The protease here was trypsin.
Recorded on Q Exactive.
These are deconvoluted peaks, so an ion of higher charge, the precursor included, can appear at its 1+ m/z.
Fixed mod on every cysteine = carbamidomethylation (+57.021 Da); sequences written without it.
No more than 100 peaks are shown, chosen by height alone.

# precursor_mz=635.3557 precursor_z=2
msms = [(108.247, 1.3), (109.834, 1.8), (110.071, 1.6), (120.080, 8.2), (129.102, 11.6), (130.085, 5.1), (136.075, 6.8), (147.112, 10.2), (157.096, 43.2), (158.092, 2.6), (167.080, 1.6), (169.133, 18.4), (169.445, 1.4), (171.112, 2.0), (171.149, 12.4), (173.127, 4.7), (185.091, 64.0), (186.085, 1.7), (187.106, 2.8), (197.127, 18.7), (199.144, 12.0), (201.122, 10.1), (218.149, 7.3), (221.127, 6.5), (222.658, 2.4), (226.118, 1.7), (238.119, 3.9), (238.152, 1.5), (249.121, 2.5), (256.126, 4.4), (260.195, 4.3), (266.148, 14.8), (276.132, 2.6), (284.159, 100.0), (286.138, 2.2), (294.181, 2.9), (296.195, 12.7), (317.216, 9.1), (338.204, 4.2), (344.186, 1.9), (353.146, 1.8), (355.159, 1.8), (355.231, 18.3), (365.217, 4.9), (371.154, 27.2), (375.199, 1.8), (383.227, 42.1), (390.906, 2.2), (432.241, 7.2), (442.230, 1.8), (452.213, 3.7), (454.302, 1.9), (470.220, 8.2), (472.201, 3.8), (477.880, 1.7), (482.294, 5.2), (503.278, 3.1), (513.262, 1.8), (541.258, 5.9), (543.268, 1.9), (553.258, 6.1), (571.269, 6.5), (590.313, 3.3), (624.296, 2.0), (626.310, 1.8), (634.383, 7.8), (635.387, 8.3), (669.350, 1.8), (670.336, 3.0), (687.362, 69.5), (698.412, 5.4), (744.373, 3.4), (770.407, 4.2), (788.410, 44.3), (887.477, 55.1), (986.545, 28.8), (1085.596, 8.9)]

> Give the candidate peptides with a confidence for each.
1. SPVVVTPSADVAK | secure

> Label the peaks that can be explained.
129.102 is y1-H2O, 130.085 is y1-NH3, 147.112 is y1, 157.096 is a2, 167.080 is b2-H2O, 169.133 is int. PV-CO, 171.112 is int. VA, 171.149 is int. VV-CO, 185.091 is b2, 197.127 is int. PV, 199.144 is int. VV, 201.122 is y2-NH3, 218.149 is y2, 238.119 is int. PSA-H2O, 256.126 is int. PSA, 266.148 is b3-H2O, 284.159 is b3, 286.138 is int. TPS, 296.195 is int. PVV, 317.216 is y3, 344.186 is y7++, 355.231 is a4, 365.217 is b4-H2O, 371.154 is int. PSAD, 383.227 is b4, 432.241 is y4, 454.302 is a5, 470.220 is int. PSADV, 482.294 is b5, 503.278 is y5, 541.258 is int. PSADVA, 590.313 is y6, 669.350 is y7-H2O, 670.336 is y7-NH3, 687.362 is y7, 788.410 is y8, 887.477 is y9, 986.545 is y10

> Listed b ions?
b2, b3, b4 and b5.

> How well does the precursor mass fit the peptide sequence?
The calculated m/z comes out at 635.3561, for an error of -0.6 ppm.